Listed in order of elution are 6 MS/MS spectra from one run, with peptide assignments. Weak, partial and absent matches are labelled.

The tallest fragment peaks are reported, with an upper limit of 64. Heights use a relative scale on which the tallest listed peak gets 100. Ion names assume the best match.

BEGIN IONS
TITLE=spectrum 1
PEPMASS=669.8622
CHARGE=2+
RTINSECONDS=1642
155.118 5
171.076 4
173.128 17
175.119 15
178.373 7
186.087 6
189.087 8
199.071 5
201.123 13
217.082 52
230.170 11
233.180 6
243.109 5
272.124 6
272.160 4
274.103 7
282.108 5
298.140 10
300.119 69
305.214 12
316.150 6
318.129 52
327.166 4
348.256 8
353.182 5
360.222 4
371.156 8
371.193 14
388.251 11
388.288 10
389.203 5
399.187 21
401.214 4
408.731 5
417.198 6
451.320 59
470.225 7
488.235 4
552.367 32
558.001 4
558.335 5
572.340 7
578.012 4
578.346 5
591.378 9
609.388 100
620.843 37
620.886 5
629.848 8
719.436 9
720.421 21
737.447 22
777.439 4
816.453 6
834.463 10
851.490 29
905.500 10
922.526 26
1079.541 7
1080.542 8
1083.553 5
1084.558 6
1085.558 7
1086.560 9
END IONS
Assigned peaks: {"451.320": "y(1)", "552.367": "y(2)", "609.388": "y(3)", "737.447": "y(4)", "851.490": "y(5)", "922.526": "y(6)", "217.082": "b(2)", "318.129": "b(3)", "417.198": "b(4)", "488.235": "b(5)", "591.378": "y(3)-H2O", "719.436": "y(4)-H2O", "720.421": "y(4)-NH3", "834.463": "y(5)-NH3", "905.500": "y(6)-NH3", "199.071": "b(2)-H2O", "300.119": "b(3)-H2O", "399.187": "b(4)-H2O", "470.225": "b(5)-H2O", "189.087": "a(2)", "389.203": "a(4)", "173.128": "internal-TV-CO", "186.087": "internal-AN", "201.123": "internal-TV", "243.109": "internal-NQ", "272.160": "internal-TVA", "298.140": "internal-DTV-H2O", "316.150": "internal-DTV", "305.214": "intact tag"}
Best candidate: TDTVANQGTK[TMTpro]
Posterior probability: 0.99
Mods: a TMTpro tag on K10; Chemical formula: C49[13C]7H96N14[15N]2O21; Monoisotopic mass: 1337.7111 Da; Share of listed intensity explained: 70%

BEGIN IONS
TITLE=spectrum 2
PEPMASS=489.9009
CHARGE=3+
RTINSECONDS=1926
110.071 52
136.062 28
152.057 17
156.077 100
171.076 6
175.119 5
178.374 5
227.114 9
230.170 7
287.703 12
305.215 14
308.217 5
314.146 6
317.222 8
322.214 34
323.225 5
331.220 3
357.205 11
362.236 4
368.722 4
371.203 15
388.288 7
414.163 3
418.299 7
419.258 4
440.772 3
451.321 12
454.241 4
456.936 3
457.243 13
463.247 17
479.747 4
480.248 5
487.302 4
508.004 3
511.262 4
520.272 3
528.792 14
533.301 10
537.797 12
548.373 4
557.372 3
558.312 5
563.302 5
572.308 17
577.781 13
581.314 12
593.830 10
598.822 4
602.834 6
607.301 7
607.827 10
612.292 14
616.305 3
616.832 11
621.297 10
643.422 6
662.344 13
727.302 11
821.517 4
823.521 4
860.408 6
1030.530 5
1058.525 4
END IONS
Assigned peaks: {"156.077": "y(1)", "227.114": "y(2)", "314.146": "y(3)", "727.302": "y(7)", "418.299": "b(1)", "287.703": "b(2)++", "371.203": "b(3)++", "463.247": "b(5)++", "520.272": "b(6)++", "577.781": "b(7)++", "621.297": "b(8)++", "557.372": "b(2)-NH3", "643.422": "b(3)-H3PO4", "322.214": "b(3)-H3PO4++", "454.241": "b(5)-H2O++", "511.262": "b(6)-H2O++", "528.792": "b(7)-H3PO4++", "572.308": "b(8)-H3PO4++", "612.292": "b(8)-H2O++", "607.827": "b(9)-H3PO4++", "457.243": "prec-H3PO4+++", "414.163": "internal-PSND", "110.071": "Imm-H", "305.215": "intact tag"}
Best candidate: [TMTpro]-LRS[Phospho]PSNDSAH
Posterior probability: 0.99
Mods: a TMTpro tag on the N-terminus and phosphorylation on S3; Chemical formula: C51[13C]7H96N17[15N]2O23P; Monoisotopic mass: 1466.6840 Da; Share of listed intensity explained: 59%; Peptide ends: one end was not made by the enzyme

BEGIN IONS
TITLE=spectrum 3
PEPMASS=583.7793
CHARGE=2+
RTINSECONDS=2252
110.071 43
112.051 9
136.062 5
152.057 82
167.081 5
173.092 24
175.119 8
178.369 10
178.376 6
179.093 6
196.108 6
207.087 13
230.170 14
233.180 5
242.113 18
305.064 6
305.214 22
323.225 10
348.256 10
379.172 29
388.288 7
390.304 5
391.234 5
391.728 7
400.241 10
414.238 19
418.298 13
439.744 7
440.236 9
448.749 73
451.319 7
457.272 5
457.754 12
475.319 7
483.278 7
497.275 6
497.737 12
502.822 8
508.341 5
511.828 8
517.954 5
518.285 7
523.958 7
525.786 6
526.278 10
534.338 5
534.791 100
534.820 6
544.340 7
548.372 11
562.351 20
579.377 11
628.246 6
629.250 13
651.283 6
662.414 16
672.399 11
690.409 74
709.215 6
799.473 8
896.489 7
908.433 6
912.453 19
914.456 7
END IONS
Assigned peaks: {"173.092": "y(2)", "418.298": "b(1)", "475.319": "b(2)", "562.351": "b(3)", "690.409": "b(4)", "414.238": "b(5)++", "497.737": "b(6)++", "242.113": "y(3)-H3PO4", "379.172": "y(4)-H3PO4", "651.283": "y(7)-H3PO4", "544.340": "b(3)-H2O", "672.399": "b(4)-H2O", "896.489": "b(6)-H3PO4", "448.749": "b(6)-H3PO4++", "497.275": "b(7)-H3PO4++", "390.304": "a(1)", "662.414": "a(4)", "534.791": "prec-H3PO4++", "305.064": "internal-HS[Phospho]", "110.071": "Imm-H", "305.214": "intact tag"}
Best candidate: [TMTpro]-LGSQHS[Phospho]PG
Posterior probability: 0.99
Mods: a TMTpro tag on the N-terminus and phosphorylation on S6; Chemical formula: C40[13C]7H77N12[15N]2O18P; Monoisotopic mass: 1165.5453 Da; Share of listed intensity explained: 55%; Peptide ends: one end was not made by the enzyme

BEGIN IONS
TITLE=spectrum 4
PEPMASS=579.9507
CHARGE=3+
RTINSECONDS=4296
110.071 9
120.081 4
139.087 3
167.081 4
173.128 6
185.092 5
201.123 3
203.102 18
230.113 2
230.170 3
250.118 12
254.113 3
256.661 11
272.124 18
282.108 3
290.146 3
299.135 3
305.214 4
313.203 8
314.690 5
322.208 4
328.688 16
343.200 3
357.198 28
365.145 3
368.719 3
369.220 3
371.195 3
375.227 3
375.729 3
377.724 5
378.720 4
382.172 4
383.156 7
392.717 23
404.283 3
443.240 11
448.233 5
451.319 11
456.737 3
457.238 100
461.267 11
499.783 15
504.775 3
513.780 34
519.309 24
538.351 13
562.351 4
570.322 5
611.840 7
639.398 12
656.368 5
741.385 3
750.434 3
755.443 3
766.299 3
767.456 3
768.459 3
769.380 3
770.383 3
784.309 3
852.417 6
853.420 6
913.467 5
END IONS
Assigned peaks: {"203.102": "y(2)", "404.283": "b(1)", "519.309": "b(2)", "656.368": "b(3)", "328.688": "b(3)++", "357.198": "b(4)++", "392.717": "b(5)++", "913.467": "b(6)", "457.238": "b(6)++", "513.780": "b(7)++", "570.322": "b(8)++", "185.092": "y(2)-H2O", "272.124": "y(3)-H3PO4", "448.233": "b(6)-H2O++", "504.775": "b(7)-H2O++", "611.840": "b(9)-H2O++", "230.113": "internal-TQ", "343.200": "internal-ITQ", "371.195": "internal-GAEI", "110.071": "Imm-H", "305.214": "intact tag"}
Best candidate: [TMTpro]-VDHGAEIITQS[Phospho]PS
Posterior probability: 0.65
Other contenders: [TMTpro]-VDHGAEIIT[Phospho]QSPS (confidence 0.30)
Localization is not certain.

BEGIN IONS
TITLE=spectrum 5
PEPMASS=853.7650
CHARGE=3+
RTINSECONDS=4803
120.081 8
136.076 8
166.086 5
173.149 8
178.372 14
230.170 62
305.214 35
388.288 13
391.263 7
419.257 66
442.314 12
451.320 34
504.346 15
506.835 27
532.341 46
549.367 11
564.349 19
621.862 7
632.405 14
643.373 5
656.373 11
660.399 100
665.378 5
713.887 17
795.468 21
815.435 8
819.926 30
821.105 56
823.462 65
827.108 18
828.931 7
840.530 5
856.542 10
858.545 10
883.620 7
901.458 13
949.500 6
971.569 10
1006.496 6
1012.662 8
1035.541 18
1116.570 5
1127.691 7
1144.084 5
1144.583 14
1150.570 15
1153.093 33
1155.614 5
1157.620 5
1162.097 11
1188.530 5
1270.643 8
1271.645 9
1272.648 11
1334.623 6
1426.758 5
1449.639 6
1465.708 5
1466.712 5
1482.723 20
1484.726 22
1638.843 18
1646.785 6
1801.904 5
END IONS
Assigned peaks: {"451.320": "y(1)", "883.620": "y(2)", "442.314": "y(2)++", "1012.662": "y(3)", "506.835": "y(3)++", "1127.691": "y(4)", "564.349": "y(4)++", "621.862": "y(5)++", "419.257": "b(1)", "532.341": "b(2)", "660.399": "b(3)", "823.462": "b(4)", "1035.541": "b(6)", "1150.570": "b(7)", "656.373": "y(6)-H3PO4++", "1426.758": "y(7)-H3PO4", "713.887": "y(7)-H3PO4++", "1638.843": "y(9)-H3PO4", "819.926": "y(9)-H3PO4++", "1801.904": "y(10)-H3PO4", "901.458": "y(10)-H3PO4++", "643.373": "b(3)-NH3", "1334.623": "b(9)-H3PO4", "1449.639": "b(10)-H3PO4", "391.263": "a(1)", "504.346": "a(2)", "632.405": "a(3)", "795.468": "a(4)", "821.105": "prec-H3PO4+++", "136.076": "Imm-Y", "305.214": "intact tag"}
Best candidate: [TMTpro]-NLQYPDDS[Phospho]DDEK[TMTpro]K[TMTpro]
Posterior probability: 0.99
Mods: a TMTpro tag on the N-terminus, phosphorylation on S8, a TMTpro tag on K12 and a TMTpro tag on K13; Chemical formula: C89[13C]21H175N20[15N]6O40P; Monoisotopic mass: 2558.2723 Da; Share of listed intensity explained: 65%; Peptide ends: one end was not made by the enzyme

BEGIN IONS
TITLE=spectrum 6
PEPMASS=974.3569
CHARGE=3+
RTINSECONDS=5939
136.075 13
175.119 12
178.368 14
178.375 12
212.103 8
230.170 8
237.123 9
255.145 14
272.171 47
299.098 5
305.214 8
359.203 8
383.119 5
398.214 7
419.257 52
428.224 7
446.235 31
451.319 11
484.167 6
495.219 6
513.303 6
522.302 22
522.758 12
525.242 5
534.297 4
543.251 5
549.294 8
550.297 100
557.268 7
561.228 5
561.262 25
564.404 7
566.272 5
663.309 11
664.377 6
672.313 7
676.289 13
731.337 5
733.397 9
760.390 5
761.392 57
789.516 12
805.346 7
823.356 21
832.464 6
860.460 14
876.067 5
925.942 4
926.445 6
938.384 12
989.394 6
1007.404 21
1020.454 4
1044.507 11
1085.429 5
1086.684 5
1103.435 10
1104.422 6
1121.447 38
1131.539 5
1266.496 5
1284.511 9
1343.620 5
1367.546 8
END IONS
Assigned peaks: {"175.119": "y(1)", "272.171": "y(2)", "359.203": "y(3)", "446.235": "y(4)", "561.262": "y(5)", "676.289": "y(6)", "823.356": "y(7)", "938.384": "y(8)", "419.257": "b(1)", "550.297": "b(2)", "761.392": "b(4)", "860.460": "b(5)", "255.145": "y(2)-NH3", "428.224": "y(4)-H2O", "543.251": "y(5)-H2O", "805.346": "y(7)-H2O", "1007.404": "y(9)-H3PO4", "1121.447": "y(10)-H3PO4", "561.228": "y(10)-H3PO4++", "1284.511": "y(11)-H3PO4", "1044.507": "b(7)-H3PO4", "1131.539": "b(8)-H3PO4", "522.302": "a(2)", "733.397": "a(4)", "832.464": "a(5)", "212.103": "internal-PN", "136.075": "Imm-Y", "305.214": "intact tag"}
Best candidate: [TMTpro]-NMPNVS[Phospho]DSET[Phospho]YNS[Phospho]DFDDSSPR
Posterior probability: 0.85
Other contenders: [TMTpro]-NMPNVSDS[Phospho]ET[Phospho]YNS[Phospho]DFDDSSPR (confidence 0.05)
Localization is not certain.
Mods: a TMTpro tag on the N-terminus, phosphorylation on S6, phosphorylation on T10 and phosphorylation on S13; Chemical formula: C104[13C]7H169N28[15N]2O54P3S; Monoisotopic mass: 2920.0510 Da; Share of listed intensity explained: 70%

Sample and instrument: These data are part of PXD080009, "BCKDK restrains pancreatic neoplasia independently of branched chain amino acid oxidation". The sample was obtained from Mus musculus. Conditions of this sample: material: pancreas tissue; extract: phosphopeptide enrichment (Fe-NTA). enzyme=trypsin. These are HCD spectra acquired on Orbitrap Fusion Lumos.